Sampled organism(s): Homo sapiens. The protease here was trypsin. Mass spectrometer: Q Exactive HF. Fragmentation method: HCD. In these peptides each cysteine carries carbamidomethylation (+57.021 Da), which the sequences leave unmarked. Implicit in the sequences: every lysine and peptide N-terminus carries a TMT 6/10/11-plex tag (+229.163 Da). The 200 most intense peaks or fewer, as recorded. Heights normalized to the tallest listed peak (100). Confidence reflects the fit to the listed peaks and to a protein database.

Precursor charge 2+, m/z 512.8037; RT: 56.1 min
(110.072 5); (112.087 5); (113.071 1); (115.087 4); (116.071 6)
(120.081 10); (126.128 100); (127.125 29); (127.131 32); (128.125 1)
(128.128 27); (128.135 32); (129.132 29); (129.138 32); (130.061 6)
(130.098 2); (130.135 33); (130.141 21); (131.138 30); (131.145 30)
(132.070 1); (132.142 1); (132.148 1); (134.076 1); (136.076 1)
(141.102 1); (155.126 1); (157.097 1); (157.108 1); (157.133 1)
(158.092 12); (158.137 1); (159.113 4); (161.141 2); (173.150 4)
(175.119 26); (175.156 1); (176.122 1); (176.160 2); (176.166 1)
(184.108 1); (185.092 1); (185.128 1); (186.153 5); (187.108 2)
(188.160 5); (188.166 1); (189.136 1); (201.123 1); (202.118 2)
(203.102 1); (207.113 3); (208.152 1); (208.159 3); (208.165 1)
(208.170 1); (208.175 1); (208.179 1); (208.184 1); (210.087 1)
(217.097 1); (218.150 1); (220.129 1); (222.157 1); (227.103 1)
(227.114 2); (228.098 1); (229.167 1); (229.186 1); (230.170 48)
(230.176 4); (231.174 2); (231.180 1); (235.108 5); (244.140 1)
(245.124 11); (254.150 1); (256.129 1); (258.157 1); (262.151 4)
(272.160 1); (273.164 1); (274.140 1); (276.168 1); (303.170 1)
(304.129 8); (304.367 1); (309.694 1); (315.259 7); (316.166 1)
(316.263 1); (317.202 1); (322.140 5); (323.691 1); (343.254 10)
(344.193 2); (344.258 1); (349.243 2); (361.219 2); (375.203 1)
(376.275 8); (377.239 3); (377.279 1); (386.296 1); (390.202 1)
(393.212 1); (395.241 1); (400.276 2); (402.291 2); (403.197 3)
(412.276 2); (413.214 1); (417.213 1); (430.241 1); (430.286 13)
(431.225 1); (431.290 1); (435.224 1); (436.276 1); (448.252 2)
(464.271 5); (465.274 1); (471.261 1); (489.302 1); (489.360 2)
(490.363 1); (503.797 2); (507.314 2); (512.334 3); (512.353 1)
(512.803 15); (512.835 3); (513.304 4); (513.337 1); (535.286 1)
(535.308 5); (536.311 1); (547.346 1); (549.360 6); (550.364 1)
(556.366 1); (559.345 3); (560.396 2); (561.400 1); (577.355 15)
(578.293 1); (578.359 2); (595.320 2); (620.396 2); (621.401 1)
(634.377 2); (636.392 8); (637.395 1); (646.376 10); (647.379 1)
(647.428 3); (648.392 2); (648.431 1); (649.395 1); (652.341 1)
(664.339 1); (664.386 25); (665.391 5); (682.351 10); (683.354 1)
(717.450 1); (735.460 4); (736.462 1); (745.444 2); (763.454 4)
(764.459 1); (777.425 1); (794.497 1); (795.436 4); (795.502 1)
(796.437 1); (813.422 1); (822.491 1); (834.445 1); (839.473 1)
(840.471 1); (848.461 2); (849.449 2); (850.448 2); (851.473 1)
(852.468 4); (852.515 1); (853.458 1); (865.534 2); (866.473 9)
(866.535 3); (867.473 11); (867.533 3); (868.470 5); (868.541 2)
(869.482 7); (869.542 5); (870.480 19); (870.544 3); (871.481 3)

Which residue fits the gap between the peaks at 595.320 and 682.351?
Measured gap 87.031 versus residue mass 87.032: a match to serine (S).

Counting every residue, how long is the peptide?
A total of 7 residues.

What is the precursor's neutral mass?
The calculation (m/z − 1.00728) × 2 returns 1023.593 Da.

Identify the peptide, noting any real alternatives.
1) LSFSVSR - 0.99

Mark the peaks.
reporter 126.128, cleaved tag 230.170, reporter 130.135, reporter 129.138, reporter 127.131, reporter 128.135, reporter 131.145, reporter 131.138, reporter 129.132, reporter 127.125, reporter 128.128, y1 175.119, b4 664.386, reporter 130.141, parent²⁺ 512.803, b3 577.355, b2 430.286, y1-NH3 158.092, y2-NH3 245.124, y6 682.351, b1 343.254, imm F 120.081, b4-H2O 646.376, internal SFS-H2O 304.129, a4 636.392, a1 315.259, a3 549.360, imm R-NH3 112.087, internal SFS 322.140, b4 M+1 665.391, a5 735.460, parent²⁺ M+1 513.304, y2 262.151, b5 763.454, b3-H2O 559.345, b5-H2O 745.444, cleaved tag M+1 231.174, y4 448.252, b3 M+1 578.359, parent-H2O²⁺ 503.797, b2-H2O 412.276, y5 595.320, a2 402.291, y3-NH3 344.193, y3 361.219, y6-H2O 664.339, b2 M+1 431.290, a4 M+1 637.395, y6 M+1 683.354, y1-H2O 157.108, b4-H2O M+1 647.379, y2-H2O 244.140, y4-NH3 431.225, reporter M+1 132.142, y4-H2O 430.241, reporter M+1 132.148, a5 M+1 736.462, reporter 128.125, b5 M+1 764.459, y5-NH3 578.293, b1 M+1 344.258, a3 M+1 550.364, a1 M+1 316.263, y1 M+1 176.122, internal SVS-H2O 256.129, internal SVS 274.140

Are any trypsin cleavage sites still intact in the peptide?
Zero missed sites.

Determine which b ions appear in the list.
b1, b2, b3, b4 and b5.

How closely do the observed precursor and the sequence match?
The expected m/z is 512.8031, making the error +1.2 ppm.